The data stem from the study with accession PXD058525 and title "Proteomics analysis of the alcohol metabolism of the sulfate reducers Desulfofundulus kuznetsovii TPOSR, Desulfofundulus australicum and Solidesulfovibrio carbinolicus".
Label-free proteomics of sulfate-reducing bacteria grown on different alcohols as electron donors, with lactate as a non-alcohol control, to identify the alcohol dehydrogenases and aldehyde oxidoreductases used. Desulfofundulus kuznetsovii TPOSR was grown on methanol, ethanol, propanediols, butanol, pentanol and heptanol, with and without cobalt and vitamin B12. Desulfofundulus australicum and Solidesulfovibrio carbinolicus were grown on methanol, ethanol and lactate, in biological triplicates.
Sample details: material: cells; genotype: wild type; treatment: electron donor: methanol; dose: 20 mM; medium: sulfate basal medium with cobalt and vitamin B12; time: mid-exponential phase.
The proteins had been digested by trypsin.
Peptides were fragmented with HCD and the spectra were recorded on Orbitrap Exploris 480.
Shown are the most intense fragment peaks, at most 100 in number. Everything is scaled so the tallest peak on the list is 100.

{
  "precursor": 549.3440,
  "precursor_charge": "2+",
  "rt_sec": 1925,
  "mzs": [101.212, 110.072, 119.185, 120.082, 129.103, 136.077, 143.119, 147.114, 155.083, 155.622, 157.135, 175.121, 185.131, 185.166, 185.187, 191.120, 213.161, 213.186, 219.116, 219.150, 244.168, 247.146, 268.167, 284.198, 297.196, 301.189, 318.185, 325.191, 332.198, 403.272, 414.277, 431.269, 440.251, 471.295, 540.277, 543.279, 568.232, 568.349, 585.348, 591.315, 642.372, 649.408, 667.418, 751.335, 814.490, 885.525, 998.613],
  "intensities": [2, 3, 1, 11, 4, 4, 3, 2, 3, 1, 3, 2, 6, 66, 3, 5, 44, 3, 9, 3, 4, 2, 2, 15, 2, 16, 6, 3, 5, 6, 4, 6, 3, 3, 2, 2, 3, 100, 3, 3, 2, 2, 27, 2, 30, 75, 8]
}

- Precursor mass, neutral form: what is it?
  Subtract 1.00728 from the m/z and multiply the result by 2: 1096.673 Da.

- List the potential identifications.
  * VLAFVPGIGPK, probability 99%

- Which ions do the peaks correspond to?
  {"immonium F": 120.082, "y1-H2O": 129.103, "y1": 147.114, "internal PG": 155.083, "internal LA-CO": 157.135, "internal LA": 185.131, "a2": 185.166, "internal AF-CO": 191.120, "b2": 213.161, "internal AF": 219.116, "internal FV-CO": 219.150, "y2": 244.168, "internal FV": 247.146, "internal PGI": 268.167, "b3": 284.198, "y3": 301.189, "internal AFV": 318.185, "internal PGIG": 325.191, "internal LAF": 332.198, "a4": 403.272, "y4": 414.277, "b4": 431.269, "y5": 471.295, "y6": 568.349, "y7": 667.418, "y8": 814.490, "y9": 885.525, "y10": 998.613}